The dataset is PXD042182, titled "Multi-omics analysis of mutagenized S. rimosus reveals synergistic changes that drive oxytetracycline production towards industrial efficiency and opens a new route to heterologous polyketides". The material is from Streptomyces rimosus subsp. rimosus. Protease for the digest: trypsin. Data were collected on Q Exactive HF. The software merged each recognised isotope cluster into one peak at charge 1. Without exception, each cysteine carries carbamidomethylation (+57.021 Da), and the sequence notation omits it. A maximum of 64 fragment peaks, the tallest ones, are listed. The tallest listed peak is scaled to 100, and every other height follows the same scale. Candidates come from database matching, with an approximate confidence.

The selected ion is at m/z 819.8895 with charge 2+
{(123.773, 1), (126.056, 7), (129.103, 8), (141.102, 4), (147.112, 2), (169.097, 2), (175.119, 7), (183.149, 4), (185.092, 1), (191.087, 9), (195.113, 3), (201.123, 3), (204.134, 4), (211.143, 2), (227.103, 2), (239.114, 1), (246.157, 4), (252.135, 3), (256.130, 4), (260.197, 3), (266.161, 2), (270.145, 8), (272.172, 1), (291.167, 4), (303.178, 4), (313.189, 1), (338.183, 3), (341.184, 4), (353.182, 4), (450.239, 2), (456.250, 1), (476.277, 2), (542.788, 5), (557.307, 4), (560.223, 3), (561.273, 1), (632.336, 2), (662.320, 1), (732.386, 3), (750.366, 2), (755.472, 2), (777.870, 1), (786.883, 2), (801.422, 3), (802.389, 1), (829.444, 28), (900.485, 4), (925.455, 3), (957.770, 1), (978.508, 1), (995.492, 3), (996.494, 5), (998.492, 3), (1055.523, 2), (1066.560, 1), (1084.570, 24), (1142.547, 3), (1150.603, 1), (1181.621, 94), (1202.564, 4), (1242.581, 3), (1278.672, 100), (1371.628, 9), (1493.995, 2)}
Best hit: APEQASGPGPDGTLDAR (prob. 0.90)
Chemical formula: C67H107N21O27; Monoisotopic mass: 1637.7645 Da; Error: -0.0 ppm; Matched intensity: 9%; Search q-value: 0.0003; Neutral mass: 1637.764 Da; Order taken from the database: A1-P2, E3-A5, P8-D11, G12-D15
Explained peaks: {"a3": 270.15, "y1": 175.12, "a2": 141.10, "y2": 246.16, "y5-H2O": 557.31, "y12": 1142.55, "y10": 998.49, "y6": 632.34, "b2": 169.10, "y11": 1055.52, "y14-H2O++": 662.32}